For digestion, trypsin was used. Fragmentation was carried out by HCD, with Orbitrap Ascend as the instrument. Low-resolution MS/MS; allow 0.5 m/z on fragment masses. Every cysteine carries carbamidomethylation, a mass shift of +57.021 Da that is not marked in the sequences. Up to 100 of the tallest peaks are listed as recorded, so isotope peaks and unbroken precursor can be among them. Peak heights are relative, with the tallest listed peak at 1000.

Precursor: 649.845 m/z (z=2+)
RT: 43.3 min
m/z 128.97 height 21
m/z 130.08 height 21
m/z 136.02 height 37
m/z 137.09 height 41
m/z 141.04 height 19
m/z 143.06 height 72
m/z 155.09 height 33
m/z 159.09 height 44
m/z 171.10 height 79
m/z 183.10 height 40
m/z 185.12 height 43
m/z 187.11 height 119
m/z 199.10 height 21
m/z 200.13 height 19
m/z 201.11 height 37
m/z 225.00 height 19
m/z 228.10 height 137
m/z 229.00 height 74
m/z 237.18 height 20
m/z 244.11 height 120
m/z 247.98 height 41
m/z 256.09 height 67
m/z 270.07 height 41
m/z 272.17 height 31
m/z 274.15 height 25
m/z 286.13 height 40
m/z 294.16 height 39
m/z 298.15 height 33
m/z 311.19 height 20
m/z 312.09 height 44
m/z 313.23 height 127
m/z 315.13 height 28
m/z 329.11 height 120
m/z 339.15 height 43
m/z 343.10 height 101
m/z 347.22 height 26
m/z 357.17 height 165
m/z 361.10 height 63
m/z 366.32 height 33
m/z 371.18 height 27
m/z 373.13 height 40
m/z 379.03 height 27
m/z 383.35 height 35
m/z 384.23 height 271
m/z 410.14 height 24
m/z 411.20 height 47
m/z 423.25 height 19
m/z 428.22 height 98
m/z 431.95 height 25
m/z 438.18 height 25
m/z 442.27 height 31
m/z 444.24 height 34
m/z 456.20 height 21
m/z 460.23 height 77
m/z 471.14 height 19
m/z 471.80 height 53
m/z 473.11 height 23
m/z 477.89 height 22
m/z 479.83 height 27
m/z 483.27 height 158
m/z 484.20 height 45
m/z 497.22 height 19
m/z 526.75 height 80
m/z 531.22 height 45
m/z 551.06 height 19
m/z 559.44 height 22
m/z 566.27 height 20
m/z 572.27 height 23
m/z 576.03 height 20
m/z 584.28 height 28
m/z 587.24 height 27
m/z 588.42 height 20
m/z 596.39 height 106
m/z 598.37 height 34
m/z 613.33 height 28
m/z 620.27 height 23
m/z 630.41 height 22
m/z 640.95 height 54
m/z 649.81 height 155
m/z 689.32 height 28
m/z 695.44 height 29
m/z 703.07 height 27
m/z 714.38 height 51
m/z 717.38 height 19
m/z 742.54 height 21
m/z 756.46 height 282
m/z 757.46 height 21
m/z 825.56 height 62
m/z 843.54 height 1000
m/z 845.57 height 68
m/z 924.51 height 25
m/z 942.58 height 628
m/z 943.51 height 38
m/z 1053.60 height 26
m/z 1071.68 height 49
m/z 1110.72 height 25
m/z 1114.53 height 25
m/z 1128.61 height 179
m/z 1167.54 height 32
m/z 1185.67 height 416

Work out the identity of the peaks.
| m/z | ion |
|---|---|
| 155.09 | y(1) |
| 256.09 | y(2) |
| 313.23 | y(3) |
| 384.23 | y(4) |
| 483.27 | y(5) |
| 596.39 | y(6) |
| 756.46 | y(7) |
| 843.54 | y(8) |
| 942.58 | y(9) |
| 1128.61 | y(11) |
| 1185.67 | y(12) |
| 171.10 | b(2) |
| 228.10 | b(3) |
| 357.17 | b(4) |
| 456.20 | b(5) |
| 137.09 | y(1)-H2O |
| 366.32 | y(4)-H2O |
| 924.51 | y(9)-H2O |
| 1053.60 | y(10)-H2O |
| 1167.54 | y(12)-H2O |
| 339.15 | b(4)-H2O |
| 438.18 | b(5)-H2O |
| 143.06 | a(2) |
| 329.11 | a(4) |
| 428.22 | a(5) |
| 484.20 | y(5) isotope |
| 757.46 | y(7) isotope |
| 943.51 | y(9) isotope |

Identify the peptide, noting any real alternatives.
LGGEVSCLVAGTK[Label:13C(6)15N(2)]
Reliability: almost certain, 99%